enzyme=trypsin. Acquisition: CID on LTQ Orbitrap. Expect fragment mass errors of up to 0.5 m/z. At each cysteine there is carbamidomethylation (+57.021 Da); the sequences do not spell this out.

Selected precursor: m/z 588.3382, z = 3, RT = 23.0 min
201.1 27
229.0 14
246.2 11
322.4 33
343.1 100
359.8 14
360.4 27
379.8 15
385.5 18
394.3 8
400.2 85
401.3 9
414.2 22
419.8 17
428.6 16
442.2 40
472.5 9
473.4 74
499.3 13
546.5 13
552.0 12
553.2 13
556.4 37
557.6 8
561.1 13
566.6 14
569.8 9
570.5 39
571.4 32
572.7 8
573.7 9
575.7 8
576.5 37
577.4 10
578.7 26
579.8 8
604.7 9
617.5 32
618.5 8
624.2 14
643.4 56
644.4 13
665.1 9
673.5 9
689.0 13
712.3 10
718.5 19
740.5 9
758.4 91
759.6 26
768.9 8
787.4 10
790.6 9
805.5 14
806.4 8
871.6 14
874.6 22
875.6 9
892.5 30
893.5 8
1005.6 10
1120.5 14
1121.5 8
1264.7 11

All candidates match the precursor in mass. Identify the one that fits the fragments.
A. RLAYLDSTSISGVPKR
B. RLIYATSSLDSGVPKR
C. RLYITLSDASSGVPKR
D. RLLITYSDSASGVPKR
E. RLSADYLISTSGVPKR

B, that is, RLIYATSSLDSGVPKR.

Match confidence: high, 99%
Peak labels:
| m/z | ion |
|---|---|
| 322.4 | y_6++ |
| 359.8 | b_6++ |
| 379.8 | y_7++ |
| 400.2 | y_3+ |
| 401.3 | y_3+ isotope |
| 499.3 | y_4+ |
| 546.5 | b_4+ |
| 552.0 | b_10-H2O++ |
| 556.4 | y_5+ |
| 557.6 | y_5+ isotope |
| 561.1 | b_10++ |
| 617.5 | b_5+ |
| 618.5 | b_5+ isotope |
| 643.4 | y_6+ |
| 644.4 | y_6+ isotope |
| 673.5 | b_13-H2O++ |
| 718.5 | b_6+ |
| 758.4 | y_7+ |
| 759.6 | y_7+ isotope |
| 787.4 | b_7-H2O+ |
| 805.5 | b_7+ |
| 806.4 | b_7+ isotope |
| 871.6 | y_8+ |
| 892.5 | b_8+ |
| 893.5 | b_8+ isotope |
| 1005.6 | b_9+ |
| 1120.5 | b_10+ |
| 1121.5 | b_10+ isotope |
| 1264.7 | b_12+ |